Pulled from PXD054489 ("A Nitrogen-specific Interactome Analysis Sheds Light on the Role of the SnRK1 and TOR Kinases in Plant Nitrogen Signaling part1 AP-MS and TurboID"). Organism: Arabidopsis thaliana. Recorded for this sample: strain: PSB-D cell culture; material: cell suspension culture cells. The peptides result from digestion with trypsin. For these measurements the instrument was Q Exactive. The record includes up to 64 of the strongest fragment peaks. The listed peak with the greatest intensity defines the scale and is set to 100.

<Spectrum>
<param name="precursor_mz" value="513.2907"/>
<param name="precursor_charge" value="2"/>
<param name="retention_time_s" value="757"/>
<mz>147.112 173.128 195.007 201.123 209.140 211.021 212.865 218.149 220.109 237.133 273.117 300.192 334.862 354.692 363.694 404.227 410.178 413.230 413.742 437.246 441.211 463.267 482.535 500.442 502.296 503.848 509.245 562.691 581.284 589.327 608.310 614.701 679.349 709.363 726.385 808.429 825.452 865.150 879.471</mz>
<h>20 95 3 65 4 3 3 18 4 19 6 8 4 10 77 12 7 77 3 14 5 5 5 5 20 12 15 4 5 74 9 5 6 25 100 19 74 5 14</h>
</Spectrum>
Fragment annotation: [(147.112, "y1"), (218.149, "y2"), (502.296, "y5"), (589.327, "y6"), (726.385, "y7"), (363.694, "y7²⁺"), (825.452, "y8"), (413.230, "y8²⁺"), (201.123, "b2"), (300.192, "b3"), (437.246, "b4"), (709.363, "b7"), (808.429, "b8"), (879.471, "b9"), (354.692, "y7-H2O²⁺"), (404.227, "y8-H2O²⁺"), (173.128, "a2"), (209.140, "int(VH-CO)"), (237.133, "int(VH)"), (273.117, "int(SGQ)"), (410.178, "int(HSGQ)")]
Candidate: TVVHSGQVAK
P(correct): 0.99
Lower-ranked matches: none found
Mods: none; Elemental formula: C44H76N14O14; Explained intensity: 88%; Bonds covered: 7 of 9; Neutral mass: 1024.567 Da; Residues whose order the peaks leave open: T1-V2, G6-Q7